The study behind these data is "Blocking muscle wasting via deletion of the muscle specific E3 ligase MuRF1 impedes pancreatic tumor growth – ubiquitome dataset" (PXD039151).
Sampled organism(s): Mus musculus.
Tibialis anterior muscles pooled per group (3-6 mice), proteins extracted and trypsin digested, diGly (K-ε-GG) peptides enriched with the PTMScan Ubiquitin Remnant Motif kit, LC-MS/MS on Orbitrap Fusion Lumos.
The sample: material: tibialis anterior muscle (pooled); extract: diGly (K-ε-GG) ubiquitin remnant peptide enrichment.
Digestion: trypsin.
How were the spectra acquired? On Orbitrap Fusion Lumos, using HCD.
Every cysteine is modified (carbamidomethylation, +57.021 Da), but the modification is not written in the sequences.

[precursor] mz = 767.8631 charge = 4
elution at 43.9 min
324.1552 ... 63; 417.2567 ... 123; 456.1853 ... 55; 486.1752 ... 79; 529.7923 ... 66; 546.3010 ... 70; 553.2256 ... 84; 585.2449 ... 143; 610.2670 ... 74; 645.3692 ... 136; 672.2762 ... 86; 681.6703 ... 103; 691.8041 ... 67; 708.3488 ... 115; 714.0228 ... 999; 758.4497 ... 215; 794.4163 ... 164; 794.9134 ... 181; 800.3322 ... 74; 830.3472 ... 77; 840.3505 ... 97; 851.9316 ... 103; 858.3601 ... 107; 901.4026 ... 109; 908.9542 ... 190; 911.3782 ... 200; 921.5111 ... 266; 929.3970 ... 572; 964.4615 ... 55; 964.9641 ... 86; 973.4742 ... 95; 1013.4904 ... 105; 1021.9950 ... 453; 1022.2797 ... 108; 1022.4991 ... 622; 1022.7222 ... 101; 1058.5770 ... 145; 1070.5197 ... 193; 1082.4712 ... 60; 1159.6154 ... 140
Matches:
#1 TSCHVSWAPPENDGGSQVTHYIVEK[GG]R (confident)
Modified residues: a diglycine remnant of ubiquitin on K25
Elemental formula: C131H198N40O44S
Calculated mass: 3067.4206 Da
Precursor error: +0.9 ppm
Share of listed intensity explained: 89%
Bond coverage: 17 of 25
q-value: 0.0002
From protein: Titin (Ttn, A2ASS6)
Location: 20502-20527
Organism: Mus musculus
Observed mass: 3067.423 Da
Order taken from the database: T1-H4, G14-V18, K25-R26
Peaks accounted for:
* 714.02 = y18^3
* 1022.50 = y17^2 M+1
* 929.40 = b8
* 1022.00 = y17^2
* 921.51 = y6
* 758.45 = y5
* 911.38 = b8-H2O
* 1070.52 = y18^2
* 908.95 = y15^2
* 794.91 = y13^2 M+1
* 794.42 = y13^2
* 1058.58 = y7
* 585.24 = b5
* 1159.62 = y8
* 645.37 = y4
* 417.26 = y2
* 901.40 = a8
* 858.36 = b7
* 1013.49 = y17-NH3^2
* 851.93 = y14^2
* 681.67 = y17^3
* 840.35 = b7-H2O
* 973.47 = y16^2
* 672.28 = b6
* 964.96 = y16-NH3^2
* 553.23 = internal-PPEND
* 486.18 = b4
* 546.30 = y3
* 529.79 = y7^2
* 324.16 = internal-PPE
* 964.46 = y16-H2O^2